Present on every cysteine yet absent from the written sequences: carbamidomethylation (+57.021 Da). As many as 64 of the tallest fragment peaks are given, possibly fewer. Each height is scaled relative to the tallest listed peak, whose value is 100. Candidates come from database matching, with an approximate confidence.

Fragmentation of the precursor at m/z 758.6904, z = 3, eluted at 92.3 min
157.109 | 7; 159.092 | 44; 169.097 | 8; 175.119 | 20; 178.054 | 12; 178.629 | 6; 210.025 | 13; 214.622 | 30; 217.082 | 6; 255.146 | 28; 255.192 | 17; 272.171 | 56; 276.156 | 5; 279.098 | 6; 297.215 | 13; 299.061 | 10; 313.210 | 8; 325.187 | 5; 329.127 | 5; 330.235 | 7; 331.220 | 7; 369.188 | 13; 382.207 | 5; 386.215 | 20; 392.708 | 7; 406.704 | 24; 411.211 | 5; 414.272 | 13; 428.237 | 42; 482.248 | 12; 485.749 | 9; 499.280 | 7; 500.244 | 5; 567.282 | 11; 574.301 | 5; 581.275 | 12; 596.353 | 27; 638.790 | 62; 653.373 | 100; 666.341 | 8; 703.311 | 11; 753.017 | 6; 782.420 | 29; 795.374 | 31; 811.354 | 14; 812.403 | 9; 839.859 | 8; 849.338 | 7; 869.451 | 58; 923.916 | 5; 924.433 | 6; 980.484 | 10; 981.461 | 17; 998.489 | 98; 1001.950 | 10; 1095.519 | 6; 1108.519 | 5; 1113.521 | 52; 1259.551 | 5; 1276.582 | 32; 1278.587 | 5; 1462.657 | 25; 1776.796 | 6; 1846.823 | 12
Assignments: 175.119 [y1]; 272.171 [y2]; 386.215 [y3]; 596.353 [y5]; 653.373 [y6]; 782.420 [y7]; 869.451 [y8]; 1113.521 [y10]; 1462.657 [y12]; 1846.823 [y16]; 923.916 [y16 2+]; 313.210 [b2]; 157.109 [b2 2+]; 428.237 [b3]; 214.622 [b3 2+]; 499.280 [b4]; 812.403 [b7]; 406.704 [b7 2+]; 998.489 [b8]; 581.275 [b9 2+]; 1276.582 [b10]; 638.790 [b10 2+]; 703.311 [b11 2+]; 811.354 [b13 2+]; 839.859 [b14 2+]; 1001.950 [b17 2+]; 255.146 [y2-NH3]; 369.188 [y3-NH3]; 1095.519 [y10-H2O]; 411.211 [b3-NH3]; 482.248 [b4-NH3]; 795.374 [b7-NH3]; 981.461 [b8-NH3]; 1259.551 [b10-NH3]; 753.017 [precursor-NH3 3+]; 169.097 [internal AP]; 217.082 [internal SE]; 279.098 [internal YD]; 325.187 [internal PLN]; 382.207 [internal GPLN]; 159.092 [imm. W]
Candidate peptides:
#1 RRDAPSEWYDESEGPLNPR | 99%
Mods: none | Elemental formula: C97H144N30O34 | Calculated monoisotopic mass: 2273.0461 Da | Share of listed intensity explained: 84% | Protein: Uncharacterized protein (LtaPh_3301000, A0A640KPW1) | Position in protein: 137-155 | Organism: Leishmania tarentolae | Neutral mass: 2273.049 Da | Residues the ladder does not order: P5-E7, P15-L16

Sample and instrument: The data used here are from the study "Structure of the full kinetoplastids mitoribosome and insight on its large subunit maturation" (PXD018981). The study's record names Leishmania tarentolae and Trypanosoma cruzi cruzi. The digestion used trypsin. Instrument = Q Exactive; fragmentation = HCD.